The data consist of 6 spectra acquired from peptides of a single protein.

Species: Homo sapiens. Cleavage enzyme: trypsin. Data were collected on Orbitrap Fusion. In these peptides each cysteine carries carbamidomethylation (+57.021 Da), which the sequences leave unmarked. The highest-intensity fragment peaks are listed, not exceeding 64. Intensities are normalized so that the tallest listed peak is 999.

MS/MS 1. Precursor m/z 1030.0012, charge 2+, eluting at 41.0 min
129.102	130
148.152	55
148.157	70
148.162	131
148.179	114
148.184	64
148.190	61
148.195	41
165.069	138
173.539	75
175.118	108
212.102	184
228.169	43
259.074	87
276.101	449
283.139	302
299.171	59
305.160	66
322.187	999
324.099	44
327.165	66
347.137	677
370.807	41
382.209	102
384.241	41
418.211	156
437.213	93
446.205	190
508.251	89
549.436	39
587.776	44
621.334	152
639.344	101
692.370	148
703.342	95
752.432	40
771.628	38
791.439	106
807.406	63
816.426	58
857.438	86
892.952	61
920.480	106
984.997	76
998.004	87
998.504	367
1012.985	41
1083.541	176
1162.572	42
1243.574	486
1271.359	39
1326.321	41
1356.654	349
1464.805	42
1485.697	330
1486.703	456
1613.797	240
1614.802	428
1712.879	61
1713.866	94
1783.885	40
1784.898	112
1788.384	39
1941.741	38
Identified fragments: 175.118 [y_1] | 212.102 [b_2-CH4SO] | 228.169 [int(VK)] | 259.074 [b_2-NH3] | 276.101 [b_2] | 283.139 [b_3-CH4SO] | 299.171 [int(QAV)] | 305.160 [y_2-NH3] | 322.187 [y_2] | 324.099 [int(CY)] | 347.137 [b_3] | 382.209 [b_4-CH4SO] | 418.211 [a_4] | 437.213 [y_3] | 446.205 [b_4] | 508.251 [y_4] | 621.334 [y_5] | 639.344 [b_6-CH4SO] | 692.370 [y_6] | 703.342 [b_6] | 752.432 [b_7-CH4SO] | 791.439 [y_7] | 807.406 [y_13^2+] | 816.426 [b_7] | 920.480 [y_8] | 998.004 [p-CH4SO^2+] | 1083.541 [y_9] | 1243.574 [y_10] | 1356.654 [y_11] | 1485.697 [y_12] | 1486.703 [y_12 13C] | 1613.797 [y_13] | 1614.802 [y_13 13C] | 1783.885 [y_15]
Plausible peptides: {"M[Oxidation]QAVKEICYEVALADFR": "99%"}

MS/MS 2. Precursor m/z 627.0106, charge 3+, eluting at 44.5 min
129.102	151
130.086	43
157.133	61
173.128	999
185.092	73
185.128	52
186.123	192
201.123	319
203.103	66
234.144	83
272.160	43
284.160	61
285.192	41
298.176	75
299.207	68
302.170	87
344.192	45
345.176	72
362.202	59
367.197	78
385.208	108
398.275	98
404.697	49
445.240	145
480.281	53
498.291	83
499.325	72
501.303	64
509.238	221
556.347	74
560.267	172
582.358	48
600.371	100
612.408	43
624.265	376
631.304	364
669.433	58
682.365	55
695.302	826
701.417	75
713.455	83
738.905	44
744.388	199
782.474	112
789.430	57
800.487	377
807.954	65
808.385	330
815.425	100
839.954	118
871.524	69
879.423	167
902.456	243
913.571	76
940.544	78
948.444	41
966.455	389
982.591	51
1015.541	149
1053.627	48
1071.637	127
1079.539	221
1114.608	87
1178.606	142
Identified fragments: 129.102 [y_1-H2O] | 130.086 [y_1-NH3] | 157.133 [int(AL-CO)] | 173.128 [a_2] | 185.092 [int(TT-H2O)] | 185.128 [int(AL)] | 186.123 [int(GK)] | 201.123 [b_2] | 203.103 [int(TT)] | 234.144 [y_2] | 272.160 [int(TLG)] | 284.160 [b_3-H2O] | 285.192 [int(GKV)] | 299.207 [int(LGK)] | 302.170 [b_3] | 344.192 [y_3-H2O] | 345.176 [y_3-NH3] | 362.202 [y_3] | 385.208 [b_4-H2O] | 398.275 [int(LGKV)] | 404.697 [y_7^2+] | 445.240 [y_4-CH4SO] | 498.291 [b_5-H2O] | 509.238 [y_4] | 560.267 [y_5-CH4SO] | 624.265 [y_5] | 631.304 [y_6-CH4SO] | 682.365 [y_13^2+] | 695.302 [y_6] | 701.417 [b_7] | 738.905 [y_14^2+] | 744.388 [y_7-CH4SO] | 782.474 [b_8-H2O] | 789.430 [y_15^2+] | 800.487 [b_8] | 807.954 [y_16-CH4SO^2+] | 808.385 [y_7] | 815.425 [y_8-CH4SO] | 839.954 [y_16^2+] | 879.423 [y_8] | 902.456 [y_9-CH4SO] | 913.571 [b_9] | 948.444 [y_9-H2O] | 966.455 [y_9] | 982.591 [b_10-H2O] | 1015.541 [y_10-CH4SO] | 1053.627 [b_11-H2O] | 1071.637 [b_11] | 1079.539 [y_10] | 1114.608 [y_11-CH4SO] | 1178.606 [y_11]
Plausible peptides: {"SLTTLGKVISALADM[Oxidation]QSK": "99%"}

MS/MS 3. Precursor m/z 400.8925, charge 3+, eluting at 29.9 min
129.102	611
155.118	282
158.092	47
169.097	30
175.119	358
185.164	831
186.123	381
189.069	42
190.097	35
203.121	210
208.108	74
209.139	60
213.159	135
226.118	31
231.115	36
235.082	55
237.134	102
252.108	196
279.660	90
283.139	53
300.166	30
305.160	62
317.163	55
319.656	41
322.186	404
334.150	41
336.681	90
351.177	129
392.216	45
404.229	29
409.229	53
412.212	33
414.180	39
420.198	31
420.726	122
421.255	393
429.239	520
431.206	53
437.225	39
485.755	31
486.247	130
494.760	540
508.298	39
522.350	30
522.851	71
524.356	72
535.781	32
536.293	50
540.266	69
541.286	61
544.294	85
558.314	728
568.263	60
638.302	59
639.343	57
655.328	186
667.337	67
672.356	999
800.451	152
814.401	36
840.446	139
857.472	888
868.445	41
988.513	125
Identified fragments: 158.092 [y_1-NH3] | 175.119 [y_1] | 185.164 [a_2] | 186.123 [int(GK)] | 189.069 [int(MG)] | 203.121 [int(VM-CO)] | 209.139 [int(HV-CO)] | 213.159 [b_2] | 231.115 [int(VM)] | 237.134 [int(HV)] | 252.108 [int(NH)] | 279.660 [y_4^2+] | 300.166 [int(GKN)] | 305.160 [y_2-NH3] | 317.163 [int(MGK)] | 322.186 [y_2] | 336.681 [y_5^2+] | 351.177 [int(NHV)] | 392.216 [y_6-NH3^2+] | 404.229 [y_3-NH3] | 420.726 [y_7-NH3^2+] | 421.255 [y_3] | 429.239 [y_7^2+] | 431.206 [int(MGKN)] | 437.225 [int(GKNH)] | 486.247 [y_8-NH3^2+] | 494.760 [y_8^2+] | 535.781 [y_9-NH3^2+] | 541.286 [y_4-NH3] | 544.294 [y_9^2+] | 558.314 [y_4] | 655.328 [y_5-NH3] | 672.356 [y_5] | 800.451 [y_6] | 840.446 [y_7-NH3] | 857.472 [y_7] | 988.513 [y_8]
Plausible peptides: {"IVMGKNHVFR": "99%"}

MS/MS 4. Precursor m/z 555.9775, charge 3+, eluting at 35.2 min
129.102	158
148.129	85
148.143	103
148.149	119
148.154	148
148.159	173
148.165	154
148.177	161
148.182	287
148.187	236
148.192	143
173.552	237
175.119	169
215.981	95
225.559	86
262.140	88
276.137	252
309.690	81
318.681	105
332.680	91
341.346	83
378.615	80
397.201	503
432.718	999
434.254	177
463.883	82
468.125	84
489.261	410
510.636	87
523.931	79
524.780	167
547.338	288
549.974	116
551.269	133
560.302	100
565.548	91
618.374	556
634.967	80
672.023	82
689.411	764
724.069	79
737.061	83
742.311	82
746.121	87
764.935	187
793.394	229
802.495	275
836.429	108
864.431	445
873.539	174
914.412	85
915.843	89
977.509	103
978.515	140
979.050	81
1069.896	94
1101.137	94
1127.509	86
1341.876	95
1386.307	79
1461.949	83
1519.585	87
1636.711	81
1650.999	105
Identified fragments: 175.119 [y_1] | 276.137 [b_5^2+] | 309.690 [y_5^2+] | 332.680 [b_6^2+] | 397.201 [b_7^2+] | 432.718 [b_8^2+] | 434.254 [y_3] | 489.261 [b_9^2+] | 524.780 [b_10^2+] | 547.338 [y_4] | 549.974 [p-H2O^3+] | 551.269 [b_5] | 560.302 [b_11^2+] | 618.374 [y_5] | 689.411 [y_6] | 764.935 [y_14^2+] | 793.394 [b_7] | 802.495 [y_7] | 864.431 [b_8] | 873.539 [y_8] | 977.509 [b_9]
Plausible peptides: {"HGRAEIEALAALKMR": "99%"}

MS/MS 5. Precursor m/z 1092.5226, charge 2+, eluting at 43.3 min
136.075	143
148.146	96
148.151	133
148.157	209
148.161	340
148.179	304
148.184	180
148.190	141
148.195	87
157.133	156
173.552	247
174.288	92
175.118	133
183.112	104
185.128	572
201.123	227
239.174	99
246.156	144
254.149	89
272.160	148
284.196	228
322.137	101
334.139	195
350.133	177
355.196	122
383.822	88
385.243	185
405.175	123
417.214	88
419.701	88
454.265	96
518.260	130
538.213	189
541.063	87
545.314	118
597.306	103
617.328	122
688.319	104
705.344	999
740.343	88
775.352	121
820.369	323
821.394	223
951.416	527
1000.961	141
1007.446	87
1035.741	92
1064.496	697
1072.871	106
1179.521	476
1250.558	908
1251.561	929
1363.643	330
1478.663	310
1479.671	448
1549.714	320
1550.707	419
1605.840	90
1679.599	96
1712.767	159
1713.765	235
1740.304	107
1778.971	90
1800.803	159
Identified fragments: 136.075 [imm(Y)] | 157.133 [a_2] | 175.118 [y_1] | 183.112 [int(VT-H2O)] | 185.128 [b_2] | 201.123 [int(VT)] | 246.156 [y_2] | 254.149 [int(AVT-H2O)] | 272.160 [int(AVT)] | 284.196 [b_3] | 322.137 [int(SYA)] | 350.133 [int(YAD)] | 385.243 [b_4] | 454.265 [b_5-H2O] | 545.314 [y_5] | 617.328 [b_6-H2O] | 688.319 [y_6-NH3] | 705.344 [y_6] | 775.352 [y_14^2+] | 820.369 [y_7] | 821.394 [b_8] | 951.416 [y_8] | 1064.496 [y_9] | 1179.521 [y_10] | 1250.558 [y_11] | 1251.561 [y_11 13C] | 1363.643 [y_12] | 1478.663 [y_13] | 1479.671 [y_13 13C] | 1549.714 [y_14] | 1550.707 [y_14 13C] | 1712.767 [y_15] | 1713.765 [y_15 13C]
Plausible peptides: {"LAVTSYADIADLMDCGNKAR": "99%"}

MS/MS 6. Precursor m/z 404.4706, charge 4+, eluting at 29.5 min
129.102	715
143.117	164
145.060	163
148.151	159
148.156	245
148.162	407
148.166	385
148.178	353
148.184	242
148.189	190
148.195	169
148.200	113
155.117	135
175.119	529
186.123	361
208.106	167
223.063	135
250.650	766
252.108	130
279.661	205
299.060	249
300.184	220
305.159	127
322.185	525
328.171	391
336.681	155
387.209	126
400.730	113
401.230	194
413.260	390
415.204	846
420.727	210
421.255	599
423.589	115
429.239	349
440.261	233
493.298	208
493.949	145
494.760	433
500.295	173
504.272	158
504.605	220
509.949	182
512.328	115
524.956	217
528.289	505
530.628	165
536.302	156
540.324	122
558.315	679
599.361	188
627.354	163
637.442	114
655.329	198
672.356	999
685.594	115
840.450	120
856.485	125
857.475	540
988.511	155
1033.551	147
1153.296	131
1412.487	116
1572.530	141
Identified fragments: 145.060 [b_2] | 175.119 [y_1] | 186.123 [int(GK)] | 208.106 [b_4^2+] | 252.108 [int(NH)] | 279.661 [y_4^2+] | 305.159 [y_2-NH3] | 322.185 [y_2] | 328.171 [y_5-NH3^2+] | 336.681 [y_5^2+] | 387.209 [a_4] | 400.730 [y_6^2+] | 415.204 [b_4] | 420.727 [y_7-NH3^2+] | 421.255 [y_3] | 429.239 [y_7^2+] | 494.760 [y_8^2+] | 500.295 [a_5] | 509.949 [y_13^3+] | 528.289 [b_5] | 558.315 [y_4] | 599.361 [a_6] | 627.354 [b_6] | 655.329 [y_5-NH3] | 672.356 [y_5] | 840.450 [y_7-NH3] | 857.475 [y_7] | 988.511 [y_8]
Plausible peptides: {"SGNRIVMGKNHVFR": "99%"}

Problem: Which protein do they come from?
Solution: Kinesin-like protein KIF1C (KIF1C, O43896).

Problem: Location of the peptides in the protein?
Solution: LAVTSYADIADLMDCGNKAR (184-203), SLTTLGKVISALADMQSK (274-291), SGNRIVMGKNHVFR (583-596), IVMGKNHVFR (587-596), MQAVKEICYEVALADFR (749-765), HGRAEIEALAALKMR (766-780).

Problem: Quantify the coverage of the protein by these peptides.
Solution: The sequence coverage is 84 of 1103 residues, equal to 8%.